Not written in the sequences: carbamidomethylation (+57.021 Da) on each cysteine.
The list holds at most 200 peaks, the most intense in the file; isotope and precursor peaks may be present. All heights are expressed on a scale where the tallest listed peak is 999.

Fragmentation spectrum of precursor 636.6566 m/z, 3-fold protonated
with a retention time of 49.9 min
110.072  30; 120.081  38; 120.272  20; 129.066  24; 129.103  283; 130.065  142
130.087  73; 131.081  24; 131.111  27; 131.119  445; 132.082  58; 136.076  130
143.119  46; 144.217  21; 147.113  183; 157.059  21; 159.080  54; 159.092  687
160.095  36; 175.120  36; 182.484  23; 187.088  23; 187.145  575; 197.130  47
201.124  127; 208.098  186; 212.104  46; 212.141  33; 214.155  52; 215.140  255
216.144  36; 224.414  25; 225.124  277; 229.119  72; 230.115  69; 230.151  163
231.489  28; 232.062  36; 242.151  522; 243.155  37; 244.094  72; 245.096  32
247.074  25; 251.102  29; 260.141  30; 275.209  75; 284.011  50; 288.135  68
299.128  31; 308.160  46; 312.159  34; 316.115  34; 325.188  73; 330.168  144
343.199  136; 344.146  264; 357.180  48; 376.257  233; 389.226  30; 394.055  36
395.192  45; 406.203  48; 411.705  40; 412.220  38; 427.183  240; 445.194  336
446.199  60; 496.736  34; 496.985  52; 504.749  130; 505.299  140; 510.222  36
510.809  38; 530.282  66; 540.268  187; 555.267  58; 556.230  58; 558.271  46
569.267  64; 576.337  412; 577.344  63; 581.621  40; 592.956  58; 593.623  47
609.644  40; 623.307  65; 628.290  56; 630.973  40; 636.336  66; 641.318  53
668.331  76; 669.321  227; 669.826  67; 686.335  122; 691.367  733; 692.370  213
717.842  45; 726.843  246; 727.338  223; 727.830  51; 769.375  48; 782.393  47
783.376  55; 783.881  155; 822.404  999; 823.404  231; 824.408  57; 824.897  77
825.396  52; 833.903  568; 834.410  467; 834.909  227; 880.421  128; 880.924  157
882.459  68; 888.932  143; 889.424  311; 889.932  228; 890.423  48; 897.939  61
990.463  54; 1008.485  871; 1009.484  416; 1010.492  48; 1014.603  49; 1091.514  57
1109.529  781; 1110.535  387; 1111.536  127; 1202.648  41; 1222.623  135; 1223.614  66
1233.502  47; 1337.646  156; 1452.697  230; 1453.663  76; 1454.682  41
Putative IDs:
1. IQTLDDLTWMDAETKK (secure, 99%)
Formula: C83H134N20O29S | Matched intensity: 77% | From protein: Neprilysin (MME, P08473) | Observed mass: 1906.948 Da | Order taken from the database: none
Explained peaks: {"147.113": "y1+", "275.209": "y2+", "376.257": "y3+", "505.299": "y4+", "576.337": "y5+", "691.367": "y6+", "822.404": "y7+", "411.705": "y7++", "1008.485": "y8+", "504.749": "y8++", "1109.529": "y9+", "555.267": "y9++", "1222.623": "y10+", "1337.646": "y11+", "669.321": "y11++", "1452.697": "y12+", "726.843": "y12++", "783.376": "y13++", "833.903": "y14++", "897.939": "y15++", "242.151": "b2+", "343.199": "b3+", "686.335": "b6+", "129.103": "y1-H2O+", "130.087": "y1-NH3+", "990.463": "y8-H2O+", "1091.514": "y9-H2O+", "717.842": "y12-H2O++", "824.897": "y14-H2O++", "888.932": "y15-H2O++", "889.424": "y15-NH3++", "225.124": "b2-NH3+", "325.188": "b3-H2O+", "668.331": "b6-H2O+", "782.393": "b7-NH3+", "882.459": "b8-H2O+", "214.155": "a2+", "630.973": "precursor-NH3+++", "187.145": "int. TL-CO", "197.130": "int. TL-H2O", "201.124": "int. LD-CO", "212.104": "int. QT-H2O", "212.141": "int. TK-H2O", "215.140": "int. TL", "229.119": "int. LD", "230.115": "int. QT", "230.151": "int. TK", "247.074": "int. MD", "260.141": "int. TW-CO", "288.135": "int. TW", "312.159": "int. TLD-H2O", "316.115": "int. DAE", "330.168": "int. TLD", "344.146": "int. LDD", "445.194": "int. TLDD", "159.092": "immonium W", "160.095": "immonium W M+1", "216.144": "int. TL M+1", "243.155": "b2+ M+1", "446.199": "int. TLDD M+1", "577.344": "y5+ M+1", "669.826": "y11++ M+1", "692.370": "y6+ M+1", "823.404": "y7+ M+1", "824.408": "y7+ M+2", "825.396": "y14-H2O++ M+1", "834.410": "y14++ M+1", "834.909": "y14++ M+2", "889.932": "y15-NH3++ M+1", "1009.484": "y8+ M+1", "1010.492": "y8+ M+2", "1110.535": "y9+ M+1", "1111.536": "y9+ M+2"}

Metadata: The sample was obtained from Homo sapiens. MS2 fragmentation method: HCD.